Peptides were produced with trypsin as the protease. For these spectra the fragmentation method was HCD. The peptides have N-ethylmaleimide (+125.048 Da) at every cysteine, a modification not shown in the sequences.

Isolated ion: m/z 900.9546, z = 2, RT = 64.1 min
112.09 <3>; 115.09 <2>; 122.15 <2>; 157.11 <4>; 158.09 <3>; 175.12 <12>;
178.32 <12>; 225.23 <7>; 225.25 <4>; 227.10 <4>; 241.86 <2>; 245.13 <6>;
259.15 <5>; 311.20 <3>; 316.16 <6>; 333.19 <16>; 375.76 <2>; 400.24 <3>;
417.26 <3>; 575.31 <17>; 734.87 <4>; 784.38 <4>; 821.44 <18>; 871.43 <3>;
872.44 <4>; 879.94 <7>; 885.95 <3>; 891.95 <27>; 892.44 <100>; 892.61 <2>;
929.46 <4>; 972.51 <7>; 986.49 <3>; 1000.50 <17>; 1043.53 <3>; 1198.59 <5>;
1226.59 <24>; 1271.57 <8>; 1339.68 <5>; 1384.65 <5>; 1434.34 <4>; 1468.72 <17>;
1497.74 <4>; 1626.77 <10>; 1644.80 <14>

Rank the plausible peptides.
  RFLICGGGAPEIEASR (99%)

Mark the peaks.
892.44 is prec-NH3 2+ | 891.95 is prec-H2O 2+ | 1226.59 is b_11 | 1468.72 is b_13 | 575.31 is y_5 | 1000.50 is b_9 | 333.19 is y_3 | 1644.80 is y_15 | 175.12 is y_1 | 1626.77 is b_15 | 1271.57 is y_12 | 972.51 is a_9 | 316.16 is y_3-NH3 | 245.13 is y_2-NH3 | 1384.65 is y_13 | 1339.68 is b_12 | 929.46 is b_8 | 227.10 is internal-PE | 1497.74 is y_14 | 784.38 is y_7-NH3 | 872.44 is b_7 | 734.87 is b_13 2+ | 157.11 is y_1-H2O | 986.49 is y_10 | 417.26 is b_3 | 112.09 is imm R-NH3 | 400.24 is b_3-NH3 | 158.09 is y_1-NH3

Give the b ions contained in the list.
b3, b7, b8, b9, b11, b12, b13 and b15.

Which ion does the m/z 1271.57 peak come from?
The peak at m/z 1271.57 is assigned to y_12, which represents the last 12 residues (CGGGAPEIEASR), charge 1+.

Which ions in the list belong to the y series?
y1, y3, y5, y10, y12, y13, y14 and y15.